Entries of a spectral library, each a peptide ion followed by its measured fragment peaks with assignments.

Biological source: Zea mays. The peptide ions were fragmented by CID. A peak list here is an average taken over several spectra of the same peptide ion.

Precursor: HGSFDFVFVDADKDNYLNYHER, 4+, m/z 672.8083
691.275 <100> [b6]
790.343 <80> [b7]
544.207 <52> [b5]
876.390 <49> [y14²⁺]
950.425 <44> [y15²⁺ isotope]
826.856 <44> [y13²⁺]
718.315 <38> [y5]
949.924 <29> [y15²⁺]
604.277 <25> [y4]
937.411 <24> [b8]
663.279 <24> [a6]
832.403 <19> [y6 isotope]
831.395 <19> [y6]
762.343 <18> [a7]
769.347 <14> [y12²⁺]
848.358 <14>
1223.533 <14> [y9]
526.199 <12> [b5-H2O]
798.458 <11>
651.367 <11>
797.454 <11>
941.917 <11>
1103.560 <9>
676.304 <7> [y10²⁺]
707.289 <6>
650.866 <5>
Assignment confidence: 99%